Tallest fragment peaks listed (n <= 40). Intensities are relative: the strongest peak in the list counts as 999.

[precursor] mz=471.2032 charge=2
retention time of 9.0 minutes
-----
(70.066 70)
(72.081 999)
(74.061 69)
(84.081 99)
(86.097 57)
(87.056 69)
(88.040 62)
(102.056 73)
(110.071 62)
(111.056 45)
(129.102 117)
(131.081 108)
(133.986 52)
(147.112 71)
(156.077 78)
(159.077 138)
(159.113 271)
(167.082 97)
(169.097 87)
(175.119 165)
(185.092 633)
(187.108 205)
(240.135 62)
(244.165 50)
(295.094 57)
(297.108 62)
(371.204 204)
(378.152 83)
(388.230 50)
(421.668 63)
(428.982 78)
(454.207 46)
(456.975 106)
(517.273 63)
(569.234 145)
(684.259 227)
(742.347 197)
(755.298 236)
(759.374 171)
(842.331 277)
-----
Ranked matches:
- VSADDRC[Trioxidation]K (prob. 90%)
Modifications: trioxidation on C7
Mass error: -0.2 ppm
Share of listed intensity explained: 57%
Bonds covered: 6 of 7
Protein match: Cleavage and polyadenylation specificity factor subunit 6 (CPSF6, Q16630)
Protein's organism: Homo sapiens
Order not shown by the fragments: R6-C7
Annotation:
72.081,immonium V
84.081,immonium K-NH3
88.040,immonium D
129.102,y1-H2O
131.081,internal-SA-CO
147.112,y1
159.077,internal-SA
159.113,a2
169.097,b2-H2O
187.108,b2
240.135,b3-H2O
378.152,y6++
421.668,y7++
454.207,y3
569.234,y4
684.259,y5
755.298,y6
842.331,y7

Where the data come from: Species: Homo sapiens. Sample conditions: treatment: bait: biotinylated LINC00955 RNA probe. Proteolytic enzyme: trypsin. Spectra were recorded on Q Exactive HF using HCD fragmentation.